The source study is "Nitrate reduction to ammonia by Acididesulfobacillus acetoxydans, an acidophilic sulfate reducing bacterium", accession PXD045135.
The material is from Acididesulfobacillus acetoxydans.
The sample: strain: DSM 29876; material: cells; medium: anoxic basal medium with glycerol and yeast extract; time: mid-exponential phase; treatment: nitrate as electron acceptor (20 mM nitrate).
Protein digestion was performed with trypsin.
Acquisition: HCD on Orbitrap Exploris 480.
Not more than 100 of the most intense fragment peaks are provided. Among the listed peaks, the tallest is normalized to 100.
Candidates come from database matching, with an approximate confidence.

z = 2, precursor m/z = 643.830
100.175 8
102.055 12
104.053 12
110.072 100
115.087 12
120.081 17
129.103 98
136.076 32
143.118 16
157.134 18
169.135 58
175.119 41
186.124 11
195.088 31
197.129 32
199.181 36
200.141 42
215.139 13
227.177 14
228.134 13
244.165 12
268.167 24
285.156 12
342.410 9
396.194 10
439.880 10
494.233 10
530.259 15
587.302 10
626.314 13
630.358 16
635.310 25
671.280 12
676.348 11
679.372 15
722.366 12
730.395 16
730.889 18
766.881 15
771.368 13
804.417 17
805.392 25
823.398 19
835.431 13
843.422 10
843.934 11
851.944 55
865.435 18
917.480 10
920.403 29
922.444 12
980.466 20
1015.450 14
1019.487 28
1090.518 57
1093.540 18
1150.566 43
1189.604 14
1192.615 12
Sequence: PVAVDEMEAVAR
Posterior probability: 99%
Modifications: none | Molecular formula: C54H91N15O19S | Explained intensity: 28% | Backbone bonds with an ion: 7 of 11 | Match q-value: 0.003 | Protein match: Probable butyrate kinase (buk, A0A8S0WVZ8) | Residues: 164-175 | Protein's organism: Acididesulfobacillus acetoxydans | Observed mass: 1285.645 Da | Order not shown by the fragments: M7-A11
Identified fragments: y1 at 175.119, y6 at 676.348, y7 at 805.392, y8 at 920.403, y9 at 1019.487, y10 at 1090.518, y11 at 1189.604, b2 at 197.129, b3 at 268.167, a2 at 169.135, p-17^2+ at 635.310, E immonium at 102.055, M immonium at 104.053